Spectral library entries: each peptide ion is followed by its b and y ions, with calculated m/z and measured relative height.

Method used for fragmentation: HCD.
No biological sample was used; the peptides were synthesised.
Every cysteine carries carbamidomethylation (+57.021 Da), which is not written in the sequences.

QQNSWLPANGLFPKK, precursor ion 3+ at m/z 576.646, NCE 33
(147.11, 41) <y1>
(257.12, 7) <b2>
(260.17, 3) <y4^2>
(275.21, 8) <y2>
(372.26, 52) <y3>
(402.24, 4) <y7^2>
(458.20, 9) <b4>
(486.29, 93) <y9^2>
(519.33, 25) <y4>
(542.83, 14) <y10^2>
(632.41, 5) <y5>
(644.28, 23) <b5>
(689.43, 18) <y6>
(757.36, 17) <b6>
(803.48, 41) <y7>
(874.51, 32) <y8>
(971.57, 100) <y9>
(1084.65, 2) <y10>

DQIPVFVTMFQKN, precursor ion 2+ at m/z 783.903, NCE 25
(133.06, 7) <y1>
(244.09, 100) <b2>
(261.16, 4) <y2>
(357.18, 28) <b3>
(389.21, 1) <y3>
(536.28, 4) <y4>
(553.30, 1) <b5>
(605.82, 35) <y10^2>
(662.36, 9) <y11^2>
(667.32, 4) <y5>
(700.37, 2) <b6>
(768.37, 8) <y6>
(799.43, 3) <b7>
(867.44, 5) <y7>
(1014.51, 8) <y8>
(1113.58, 2) <y9>
(1210.63, 66) <y10>
(1323.71, 3) <y11>

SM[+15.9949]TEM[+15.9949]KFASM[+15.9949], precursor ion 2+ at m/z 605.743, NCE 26
(166.05, 69) <y1>
(235.07, 65) <b2>
(253.09, 84) <y2>
(324.12, 16) <y3>
(336.12, 20) <b3>
(444.19, 2) <b7^2>
(465.16, 9) <b4>
(471.19, 7) <y4>
(479.70, 12) <b8^2>
(488.71, 10) <y8^2>
(523.22, 2) <b9^2>
(562.23, 6) <y9^2>
(599.29, 18) <y5>
(612.20, 9) <b5>
(740.30, 4) <b6>
(746.32, 30) <y6>
(875.36, 31) <y7>
(887.36, 19) <b7>
(958.40, 79) <b8>
(976.41, 100) <y8>
(1045.43, 35) <b9>

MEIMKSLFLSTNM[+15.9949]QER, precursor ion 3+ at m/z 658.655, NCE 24
(175.12, 12) <y1>
(261.09, 81) <b2>
(304.16, 12) <y2>
(347.15, 12) <y5^2>
(374.17, 25) <b3>
(397.68, 25) <y6^2>
(432.22, 19) <y3>
(441.19, 38) <y7^2>
(490.75, 12) <b8^2>
(497.73, 19) <y8^2>
(505.21, 6) <b4>
(547.29, 19) <b9^2>
(571.27, 6) <y9^2>
(579.26, 25) <y4>
(627.81, 12) <y10^2>
(633.31, 6) <b5>
(693.30, 56) <y5>
(735.37, 12) <y12^2>
(794.35, 44) <y6>
(800.89, 19) <y13^2>
(833.43, 19) <b7>
(857.44, 50) <y14^2>
(881.38, 100) <y7>
(921.96, 19) <y15^2>
(980.49, 50) <b8>
(994.46, 19) <y8>
(1093.58, 19) <b9>